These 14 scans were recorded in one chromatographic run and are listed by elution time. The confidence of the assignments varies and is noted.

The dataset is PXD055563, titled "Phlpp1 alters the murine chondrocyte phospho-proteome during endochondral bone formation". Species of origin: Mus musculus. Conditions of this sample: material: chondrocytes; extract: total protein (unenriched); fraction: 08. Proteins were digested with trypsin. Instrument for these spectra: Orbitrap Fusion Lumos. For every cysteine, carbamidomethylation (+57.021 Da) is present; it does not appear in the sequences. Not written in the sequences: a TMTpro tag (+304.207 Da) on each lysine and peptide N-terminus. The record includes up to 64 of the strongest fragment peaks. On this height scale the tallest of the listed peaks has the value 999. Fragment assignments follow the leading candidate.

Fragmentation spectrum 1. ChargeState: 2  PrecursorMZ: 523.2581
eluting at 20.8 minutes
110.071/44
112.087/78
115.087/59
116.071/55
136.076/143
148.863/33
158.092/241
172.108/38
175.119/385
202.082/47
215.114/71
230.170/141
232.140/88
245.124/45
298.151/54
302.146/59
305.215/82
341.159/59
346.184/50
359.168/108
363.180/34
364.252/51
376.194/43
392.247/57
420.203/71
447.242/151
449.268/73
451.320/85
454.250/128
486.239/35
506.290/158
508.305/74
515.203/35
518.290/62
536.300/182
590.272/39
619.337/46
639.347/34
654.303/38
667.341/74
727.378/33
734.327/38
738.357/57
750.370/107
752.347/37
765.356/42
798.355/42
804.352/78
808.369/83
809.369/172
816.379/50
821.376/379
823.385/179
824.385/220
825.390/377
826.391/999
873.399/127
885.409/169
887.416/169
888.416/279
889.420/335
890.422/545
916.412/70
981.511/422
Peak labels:
mz,ion
175.119,y1 +R
232.140,y2 +G
363.180,y3 +M
392.247,b1 +S
449.268,b2 +G
536.300,b3 +S
158.092,y1-NH3
215.114,y2-NH3
590.272,y6-CH4SO
518.290,b3-H2O
619.337,b4-CH4SO
364.252,a1
508.305,a3
112.087,imm(R-NH3)
305.215,intact tag
Peptide candidates:
1. SGSM[Oxidation]MGR, 55%
2. SGSMM[Oxidation]GR, 45%
The peaks do not settle the modification site.
Protein: Inter-alpha-trypsin inhibitor heavy chain H4 (ITIH4, Q3T052)
Protein's organism: Bos taurus

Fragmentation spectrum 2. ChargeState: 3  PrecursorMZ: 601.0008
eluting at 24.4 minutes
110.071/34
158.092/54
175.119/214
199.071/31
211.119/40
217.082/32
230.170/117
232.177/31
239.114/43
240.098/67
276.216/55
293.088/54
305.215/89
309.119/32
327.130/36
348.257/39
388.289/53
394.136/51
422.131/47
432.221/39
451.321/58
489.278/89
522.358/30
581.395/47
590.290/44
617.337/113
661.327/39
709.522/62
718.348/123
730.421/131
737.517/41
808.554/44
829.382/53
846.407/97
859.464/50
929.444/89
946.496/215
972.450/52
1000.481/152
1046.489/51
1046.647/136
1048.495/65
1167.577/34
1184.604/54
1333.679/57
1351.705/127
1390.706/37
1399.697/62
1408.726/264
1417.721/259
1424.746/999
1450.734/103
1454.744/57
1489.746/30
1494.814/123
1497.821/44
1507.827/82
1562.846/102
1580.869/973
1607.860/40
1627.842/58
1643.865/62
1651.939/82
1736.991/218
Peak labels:
mz,ion
175.119,y1 +R
432.221,y3 +QE
590.290,y5 +GT
661.327,y6 +A
718.348,y7 +G
846.407,y8 +Q
737.517,b1 +K
808.554,b2 +A
158.092,y1-NH3
829.382,y8-NH3
929.444,y9-CH4SO
1000.481,y10-CH4SO
709.522,a1
305.215,intact tag
Peptide candidates:
1. KAM[Oxidation]QGAGTQER, 90%
Protein: Annexin A7 (Anxa7, Q07076)
Protein's organism: Mus musculus

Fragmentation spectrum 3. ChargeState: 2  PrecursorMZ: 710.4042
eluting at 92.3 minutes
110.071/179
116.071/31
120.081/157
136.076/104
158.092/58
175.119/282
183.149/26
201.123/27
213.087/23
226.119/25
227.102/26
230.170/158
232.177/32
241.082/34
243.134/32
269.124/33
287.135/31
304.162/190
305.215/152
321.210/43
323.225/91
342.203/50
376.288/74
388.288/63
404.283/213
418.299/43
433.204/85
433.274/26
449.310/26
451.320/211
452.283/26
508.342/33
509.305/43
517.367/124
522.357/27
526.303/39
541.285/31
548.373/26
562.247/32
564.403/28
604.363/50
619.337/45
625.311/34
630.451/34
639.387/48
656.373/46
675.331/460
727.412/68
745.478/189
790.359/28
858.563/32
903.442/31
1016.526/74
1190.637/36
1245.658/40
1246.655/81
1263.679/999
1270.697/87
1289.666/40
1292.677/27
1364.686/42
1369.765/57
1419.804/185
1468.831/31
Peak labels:
mz,ion
175.119,y1 +R
304.162,y2 +E
433.204,y3 +E
562.247,y4 +E
675.331,y5 +L
790.359,y6 +D
903.442,y7 +L
1016.526,y8 +I
404.283,b1 +V
517.367,b2 +I
630.451,b3 +L
745.478,b4 +D
858.563,b5 +L
158.092,y1-NH3
287.135,y2-NH3
376.288,a1
1419.804,precursor
342.203,internal ILD
305.215,intact tag
Peptide candidates:
1. VILDLEEER, 99%
Protein: CTTNBP2 N-terminal-like protein (Cttnbp2nl, Q99LJ0)
Protein's organism: Mus musculus

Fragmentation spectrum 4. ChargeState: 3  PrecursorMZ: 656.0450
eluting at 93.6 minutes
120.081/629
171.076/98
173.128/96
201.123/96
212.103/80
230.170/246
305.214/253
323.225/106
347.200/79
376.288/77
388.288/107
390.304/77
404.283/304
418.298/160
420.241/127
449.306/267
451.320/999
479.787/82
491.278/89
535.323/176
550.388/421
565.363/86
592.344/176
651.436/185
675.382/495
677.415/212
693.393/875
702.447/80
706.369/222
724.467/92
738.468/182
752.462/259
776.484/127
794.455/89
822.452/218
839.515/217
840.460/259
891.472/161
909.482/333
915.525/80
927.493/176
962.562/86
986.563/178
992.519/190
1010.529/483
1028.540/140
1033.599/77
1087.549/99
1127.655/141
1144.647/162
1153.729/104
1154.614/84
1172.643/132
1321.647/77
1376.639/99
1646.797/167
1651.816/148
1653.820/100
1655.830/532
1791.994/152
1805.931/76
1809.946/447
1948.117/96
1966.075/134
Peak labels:
mz,ion
451.320,y1 +K
550.388,y2 +V
651.436,y3 +T
738.468,y4 +S
839.515,y5 +T
404.283,b1 +V
535.323,b2 +M
592.344,b3 +G
693.393,b4 +T
840.460,b5 +F
927.493,b6 +S
1028.540,b7 +T
675.382,b4-H2O
822.452,b5-H2O
909.482,b6-H2O
1010.529,b7-H2O
376.288,a1
173.128,internal TV-CO
201.123,internal TV
120.081,imm(F)
305.214,intact tag
Peptide candidates:
1. VMGTFSTVTSTVK, 99%
Protein: Signal recognition particle receptor subunit alpha (Srpra, Q9DBG7)
Protein's organism: Mus musculus

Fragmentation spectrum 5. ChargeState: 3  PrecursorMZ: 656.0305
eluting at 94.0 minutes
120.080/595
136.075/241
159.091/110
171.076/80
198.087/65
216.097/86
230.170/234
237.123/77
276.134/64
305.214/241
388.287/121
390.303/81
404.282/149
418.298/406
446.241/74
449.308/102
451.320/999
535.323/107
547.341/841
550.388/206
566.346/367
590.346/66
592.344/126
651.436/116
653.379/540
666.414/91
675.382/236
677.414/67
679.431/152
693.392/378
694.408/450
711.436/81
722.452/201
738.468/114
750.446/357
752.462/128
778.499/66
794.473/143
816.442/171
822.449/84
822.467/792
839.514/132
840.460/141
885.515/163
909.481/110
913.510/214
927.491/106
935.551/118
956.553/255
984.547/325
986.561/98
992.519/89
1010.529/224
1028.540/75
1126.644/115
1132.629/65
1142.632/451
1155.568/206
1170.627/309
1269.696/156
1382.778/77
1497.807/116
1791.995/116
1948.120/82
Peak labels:
mz,ion
451.320,y1 +K
566.346,y2 +D
653.379,y3 +S
816.442,y4 +Y
418.298,b1 +I
547.341,b2 +E
694.408,b3 +F
822.467,b4 +Q
935.551,b5 +L
1132.629,b7-H2O
390.303,a1
666.414,a3
794.473,a4
198.087,internal NT-H2O
216.097,internal NT
276.134,internal FQ
120.080,imm(F)
136.075,imm(Y)
305.214,intact tag
Peptide candidates:
1. IEFQLNTYSDK, 99%
Protein: Matrilin-3 (Matn3, O35701)
Protein's organism: Mus musculus
Probably mixed in: VMGTFSTVTSTVK, charge 3, m/z 656.04; its peaks: b2 535.323, y2 550.388, b3 592.344, y3 651.436, b4 693.392, y4 738.468, y5 839.514, b5 840.460, b6 927.491, b7 1028.540

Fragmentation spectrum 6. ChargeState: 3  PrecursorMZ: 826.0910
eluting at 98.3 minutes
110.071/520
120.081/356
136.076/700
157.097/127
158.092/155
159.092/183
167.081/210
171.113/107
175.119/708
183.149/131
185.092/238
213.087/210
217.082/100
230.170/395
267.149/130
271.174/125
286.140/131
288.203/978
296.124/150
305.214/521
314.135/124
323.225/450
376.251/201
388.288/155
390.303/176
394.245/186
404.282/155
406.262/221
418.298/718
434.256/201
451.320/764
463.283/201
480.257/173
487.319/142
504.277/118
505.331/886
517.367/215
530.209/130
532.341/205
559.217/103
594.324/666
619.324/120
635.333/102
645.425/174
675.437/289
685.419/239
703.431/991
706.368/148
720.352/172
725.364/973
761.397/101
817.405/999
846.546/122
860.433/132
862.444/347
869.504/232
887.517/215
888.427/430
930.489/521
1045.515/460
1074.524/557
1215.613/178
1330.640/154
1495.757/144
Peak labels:
mz,ion
175.119,y1 +R
288.203,y2 +L
504.277,y4 +TD
720.352,y6 +SE
817.405,y7 +P
930.489,y8 +L
1045.515,y9 +D
1215.613,y11 +GL
1330.640,y12 +D
418.298,b1 +L
505.331,b2 +S
703.431,b4 +PT
887.517,b6 +PS
158.092,y1-NH3
271.174,y2-NH3
487.319,b2-H2O
685.419,b4-H2O
869.504,b6-H2O
390.303,a1
675.437,a4
157.097,internal SP-CO
167.081,internal SP-H2O
171.113,internal GL
185.092,internal SP
217.082,internal SE
286.140,internal SPT
296.124,internal PSE-H2O
314.135,internal PSE
530.209,internal PSETD
559.217,internal PSMQD
305.214,intact tag
Peptide candidates:
1. LSPTPSMQDGLDLPSETDLR, 99%
Protein: Cyclin-L1 (Ccnl1, Q52KE7)
Protein's organism: Mus musculus

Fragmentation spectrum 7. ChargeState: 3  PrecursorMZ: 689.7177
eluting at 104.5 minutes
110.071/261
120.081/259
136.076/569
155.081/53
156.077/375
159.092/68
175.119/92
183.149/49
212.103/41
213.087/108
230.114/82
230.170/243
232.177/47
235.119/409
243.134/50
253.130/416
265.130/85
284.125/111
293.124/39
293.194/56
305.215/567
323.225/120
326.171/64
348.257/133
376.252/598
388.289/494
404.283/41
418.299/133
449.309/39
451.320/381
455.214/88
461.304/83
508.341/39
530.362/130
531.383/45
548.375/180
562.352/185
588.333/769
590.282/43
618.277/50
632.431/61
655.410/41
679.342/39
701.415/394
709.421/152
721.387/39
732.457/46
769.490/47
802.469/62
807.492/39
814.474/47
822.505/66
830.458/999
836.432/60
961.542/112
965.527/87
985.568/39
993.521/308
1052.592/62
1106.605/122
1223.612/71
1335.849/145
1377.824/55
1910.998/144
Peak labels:
mz,ion
156.077,y1 +H
253.130,y2 +P
814.474,y4 +EK
961.542,y5 +F
376.252,b1 +A
588.333,b3 +PD
701.415,b4 +L
830.458,b5 +E
993.521,b6 +Y
1106.605,b7 +L
235.119,y2-H2O
348.257,a1
802.469,a5
965.527,a6
213.087,internal PD
243.134,internal LE
326.171,internal PDL
455.214,internal PDLE
530.362,internal KP
562.352,internal EK
618.277,internal PDLEY
709.421,internal FEK
822.505,internal LFEK
110.071,imm(H)
120.081,imm(F)
136.076,imm(Y)
305.215,intact tag
Peptide candidates:
1. APDLEYLFEKPH, 99%
Protein: Succinate dehydrogenase assembly factor 2, mitochondrial (Sdhaf2, Q8C6I2)
Protein's organism: Mus musculus

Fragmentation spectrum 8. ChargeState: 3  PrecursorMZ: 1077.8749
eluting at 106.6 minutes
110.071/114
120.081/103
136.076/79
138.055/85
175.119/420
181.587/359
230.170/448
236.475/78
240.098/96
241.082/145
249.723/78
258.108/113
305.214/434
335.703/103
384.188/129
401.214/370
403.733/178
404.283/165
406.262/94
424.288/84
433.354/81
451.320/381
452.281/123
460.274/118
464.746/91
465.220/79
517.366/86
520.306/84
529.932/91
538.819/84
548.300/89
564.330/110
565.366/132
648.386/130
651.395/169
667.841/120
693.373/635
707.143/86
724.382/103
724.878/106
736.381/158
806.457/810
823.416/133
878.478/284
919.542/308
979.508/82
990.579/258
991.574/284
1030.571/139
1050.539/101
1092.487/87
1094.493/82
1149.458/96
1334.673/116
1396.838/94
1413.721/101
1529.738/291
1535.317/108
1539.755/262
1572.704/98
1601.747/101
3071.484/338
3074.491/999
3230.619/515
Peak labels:
mz,ion
175.119,y1 +R
401.214,y3 +PE
335.703,y5(2+) +LR
464.746,y7(2+) +EE
1572.704,y12
406.262,b1 +T
564.330,b3 +SA
693.373,b4 +E
806.457,b5 +L
919.542,b6 +L
990.579,b7 +A
384.188,y3-NH3
305.214,intact tag
991.574,b7+i
Peptide candidates:
1. TSAELLAVEQELAQEEEEEELRPER, 90%
Protein: Protein WWC2 (Wwc2, Q6NXJ0)
Protein's organism: Mus musculus

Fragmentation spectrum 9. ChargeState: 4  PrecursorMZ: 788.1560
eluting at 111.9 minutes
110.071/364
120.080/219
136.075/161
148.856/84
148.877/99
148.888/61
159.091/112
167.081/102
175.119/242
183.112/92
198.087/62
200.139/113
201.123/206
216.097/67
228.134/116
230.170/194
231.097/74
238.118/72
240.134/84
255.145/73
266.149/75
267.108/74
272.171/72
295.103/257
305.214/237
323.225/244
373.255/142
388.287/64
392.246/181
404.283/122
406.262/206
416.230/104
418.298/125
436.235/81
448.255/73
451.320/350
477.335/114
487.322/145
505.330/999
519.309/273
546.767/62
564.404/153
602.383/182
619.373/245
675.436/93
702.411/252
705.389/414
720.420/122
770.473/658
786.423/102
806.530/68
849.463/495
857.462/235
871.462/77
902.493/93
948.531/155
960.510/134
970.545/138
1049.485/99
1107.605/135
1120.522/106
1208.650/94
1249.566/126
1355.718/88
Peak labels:
mz,ion
175.119,y1 +R
272.171,y2 +P
786.423,y6
857.462,y7 +A
970.545,y8 +L
1107.605,y9 +H
1208.650,y10 +T
1355.718,y11 +F
392.246,b1 +S
505.330,b2 +I
619.373,b3 +N
720.420,b4 +T
849.463,b5 +E
948.531,b6 +V
255.145,y2-NH3
487.322,b2-H2O
702.411,b4-H2O
477.335,a2
198.087,internal NT-H2O
200.139,internal IN-CO
216.097,internal NT
228.134,internal IN
231.097,internal TE
110.071,imm(H)
120.080,imm(F)
159.091,imm(W)
305.214,intact tag
Peptide candidates:
1. SINTEVVACSVDSQFTHLAWINTPR, 99%
Protein: Peroxiredoxin-4 (Prdx4, O08807)
Protein's organism: Mus musculus

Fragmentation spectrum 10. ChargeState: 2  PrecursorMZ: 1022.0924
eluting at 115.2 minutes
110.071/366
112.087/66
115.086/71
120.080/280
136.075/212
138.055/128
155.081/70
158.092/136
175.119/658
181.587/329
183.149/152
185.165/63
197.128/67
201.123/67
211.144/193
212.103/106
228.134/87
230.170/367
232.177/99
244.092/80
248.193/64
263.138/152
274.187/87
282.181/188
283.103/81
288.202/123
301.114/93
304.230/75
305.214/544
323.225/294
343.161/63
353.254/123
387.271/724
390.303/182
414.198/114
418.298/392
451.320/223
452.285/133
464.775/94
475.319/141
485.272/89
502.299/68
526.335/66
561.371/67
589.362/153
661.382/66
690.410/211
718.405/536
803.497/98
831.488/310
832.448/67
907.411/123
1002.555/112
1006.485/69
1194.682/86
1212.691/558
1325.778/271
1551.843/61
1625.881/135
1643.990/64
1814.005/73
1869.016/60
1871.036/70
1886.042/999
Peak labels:
mz,ion
175.119,y1 +R
274.187,y2 +V
387.271,y3 +L
502.299,y4 +D
832.448,y8
1002.555,y10 +AV
1212.691,y12 +PL
1325.778,y13 +L
1625.881,y16 +GNE
418.298,b1 +L
475.319,b2 +G
589.362,b3 +N
718.405,b4 +E
831.488,b5 +L
158.092,y1-NH3
485.272,y4-NH3
1551.843,y15-NH3
390.303,a1
561.371,a3
690.410,a4
803.497,a5
183.149,internal LP-CO
211.144,internal LP
244.092,internal NE
282.181,internal PLA
283.103,internal GNE-H2O
301.114,internal GNE
414.198,internal GNEL
452.285,internal PLAVA
112.087,imm(R-NH3)
305.214,intact tag
Peptide candidates:
1. LGNELPLAVASTADLVR, 99%
Protein: Ribosomal biogenesis protein LAS1L (Las1l, A2BE28)
Protein's organism: Mus musculus

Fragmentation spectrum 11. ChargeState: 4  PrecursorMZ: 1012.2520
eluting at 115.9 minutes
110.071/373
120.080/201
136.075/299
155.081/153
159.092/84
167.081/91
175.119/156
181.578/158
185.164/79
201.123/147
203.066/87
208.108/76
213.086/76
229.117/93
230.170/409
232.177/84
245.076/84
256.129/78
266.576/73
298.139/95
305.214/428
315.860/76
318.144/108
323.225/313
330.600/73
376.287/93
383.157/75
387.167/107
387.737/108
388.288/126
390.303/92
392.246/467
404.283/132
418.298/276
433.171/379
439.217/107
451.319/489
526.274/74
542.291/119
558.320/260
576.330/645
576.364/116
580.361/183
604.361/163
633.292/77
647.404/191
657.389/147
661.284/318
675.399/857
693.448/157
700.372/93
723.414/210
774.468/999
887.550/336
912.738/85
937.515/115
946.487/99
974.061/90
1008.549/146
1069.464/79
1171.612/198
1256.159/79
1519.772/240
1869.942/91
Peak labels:
mz,ion
451.319,y1 +K
580.361,y2 +E
693.448,y3 +L
937.515,y5 +ED
1008.549,y6 +A
1171.612,y7 +Y
1519.772,y10 +PNH
392.246,b1 +S
576.330,b3 +PS
675.399,b4 +V
774.468,b5 +V
887.550,b6 +I
558.320,b3-H2O
657.389,b4-H2O
647.404,a4
155.081,internal PG
201.123,internal IS
203.066,internal SD
229.117,internal DL
245.076,internal DE
318.144,internal PGY
433.171,internal PGYD
661.284,internal PGYDLD
110.071,imm(H)
120.080,imm(F)
136.075,imm(Y)
305.214,intact tag
Peptide candidates:
1. SPSVVISDDEPGYDLDLFCIPNHYAEDLEK, 90%
Protein: Hypoxanthine-guanine phosphoribosyltransferase (Hprt1, P00493)
Protein's organism: Mus musculus

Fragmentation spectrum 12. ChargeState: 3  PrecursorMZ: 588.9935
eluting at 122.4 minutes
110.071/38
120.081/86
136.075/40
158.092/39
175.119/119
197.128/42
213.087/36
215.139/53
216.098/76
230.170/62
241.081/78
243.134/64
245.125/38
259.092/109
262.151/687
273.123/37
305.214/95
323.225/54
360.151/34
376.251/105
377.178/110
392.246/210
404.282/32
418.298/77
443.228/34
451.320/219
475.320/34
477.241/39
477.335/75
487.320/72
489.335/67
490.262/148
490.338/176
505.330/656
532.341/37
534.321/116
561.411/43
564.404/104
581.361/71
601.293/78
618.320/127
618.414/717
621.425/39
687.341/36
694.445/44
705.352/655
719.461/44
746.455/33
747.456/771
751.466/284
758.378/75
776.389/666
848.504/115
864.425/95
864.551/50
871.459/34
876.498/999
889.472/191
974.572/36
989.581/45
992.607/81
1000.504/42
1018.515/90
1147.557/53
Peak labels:
mz,ion
175.119,y1 +R
262.151,y2 +S
377.178,y3 +D
490.262,y4 +L
618.320,y5 +Q
705.352,y6 +S
776.389,y7 +A
889.472,y8 +L
1018.515,y9 +E
1147.557,y10 +E
392.246,b1 +S
505.330,b2 +L
618.414,b3 +L
747.456,b4 +E
876.498,b5 +E
989.581,b6 +L
158.092,y1-NH3
245.125,y2-NH3
360.151,y3-NH3
601.293,y5-NH3
687.341,y6-H2O
758.378,y7-H2O
871.459,y8-H2O
1000.504,y9-H2O
487.320,b2-H2O
477.335,a2
719.461,a4
848.504,a5
215.139,internal LE-CO
216.098,internal SQ
241.081,internal EE-H2O
243.134,internal LE
259.092,internal EE
305.214,intact tag
Peptide candidates:
1. SLLEELASQLDSR, 99%
Protein: Golgin subfamily A member 4 (Golga4, Q91VW5)
Protein's organism: Mus musculus

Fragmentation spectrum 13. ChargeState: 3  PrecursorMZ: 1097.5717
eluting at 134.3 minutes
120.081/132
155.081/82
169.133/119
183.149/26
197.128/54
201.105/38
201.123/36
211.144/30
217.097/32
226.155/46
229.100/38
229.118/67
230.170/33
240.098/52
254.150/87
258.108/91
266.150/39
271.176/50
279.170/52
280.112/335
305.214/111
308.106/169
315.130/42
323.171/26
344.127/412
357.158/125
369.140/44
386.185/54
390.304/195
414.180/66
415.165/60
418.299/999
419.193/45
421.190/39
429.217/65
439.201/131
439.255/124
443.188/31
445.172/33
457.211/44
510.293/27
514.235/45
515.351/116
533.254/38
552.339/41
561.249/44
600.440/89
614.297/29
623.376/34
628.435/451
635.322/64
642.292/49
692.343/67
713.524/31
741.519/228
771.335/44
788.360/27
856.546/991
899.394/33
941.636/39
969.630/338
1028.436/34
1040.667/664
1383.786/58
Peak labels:
mz,ion
279.170,y2 +FL
439.201,y3 +C
635.322,y5 +PV
692.343,y6 +G
418.299,b1 +L
515.351,b2 +P
628.435,b3 +I
741.519,b4 +I
856.546,b5 +D
969.630,b6 +I
1040.667,b7 +A
1383.786,b10 +PMD
421.190,y3-H2O
390.304,a1
600.440,a3
713.524,a4
941.636,a6
155.081,internal GP
169.133,internal PV-CO
183.149,internal PI-CO
197.128,internal PV
201.105,internal PM-CO
201.123,internal ID-CO
211.144,internal PI
229.100,internal PM
229.118,internal ID
240.098,internal EQ-H2O
254.150,internal GPV
258.108,internal EQ
280.112,internal CF-CO
308.106,internal CF
315.130,internal GGAE
344.127,internal PMD
357.158,internal PVC
414.180,internal GPVC
415.165,internal APMD
419.193,internal FGVD
439.255,internal PIID
457.211,internal PMDI
514.235,internal PMDIG
552.339,internal PIIDI
623.376,internal PIIDIA
120.081,imm(F)
305.214,intact tag
Peptide candidates:
1. LPIIDIAPMDIGGAEQEFGVDIGPVCFL, 90%
Protein: Collagen alpha-1(II) chain (Col2a1, P28481)
Protein's organism: Mus musculus

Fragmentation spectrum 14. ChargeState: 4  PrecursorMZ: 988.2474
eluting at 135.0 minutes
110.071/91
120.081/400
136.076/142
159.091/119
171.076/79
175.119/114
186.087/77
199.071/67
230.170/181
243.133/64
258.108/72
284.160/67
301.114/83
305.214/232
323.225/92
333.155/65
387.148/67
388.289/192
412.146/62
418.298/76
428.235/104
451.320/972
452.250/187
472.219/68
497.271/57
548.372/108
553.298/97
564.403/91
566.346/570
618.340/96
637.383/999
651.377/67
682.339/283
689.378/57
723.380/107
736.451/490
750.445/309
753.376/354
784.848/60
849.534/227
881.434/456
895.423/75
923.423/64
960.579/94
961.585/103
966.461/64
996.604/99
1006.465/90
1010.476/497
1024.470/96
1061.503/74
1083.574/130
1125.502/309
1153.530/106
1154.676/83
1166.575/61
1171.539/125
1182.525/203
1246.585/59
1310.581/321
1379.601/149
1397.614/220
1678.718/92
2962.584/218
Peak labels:
mz,ion
451.320,y1 +K
566.346,y2 +D
637.383,y3 +A
736.451,y4 +V
849.534,y5 +L
996.604,y6 +F
1154.676,y8 +SA
452.250,b1 +M[Oxidation]
553.298,b2 +T
682.339,b3 +E
753.376,b4 +A
881.434,b5 +Q
1010.476,b6 +E
1125.502,b7 +D
1182.525,b8 +G
1310.581,b9 +Q
1397.614,b10 +S
618.340,b3-CH4SO
689.378,b4-CH4SO
1061.503,b7-CH4SO
1246.585,b9-CH4SO
1379.601,b10-H2O
186.087,internal GQ
243.133,internal EL
258.108,internal QE
301.114,internal DGQ
333.155,internal GQF
120.081,imm(F)
136.076,imm(Y)
305.214,intact tag
Peptide candidates:
1. M[Oxidation]TEAQEDGQSTSELIGQFGVGFYSAFLVADK, 99%
Protein: Endoplasmin (Hsp90b1, P08113)
Protein's organism: Mus musculus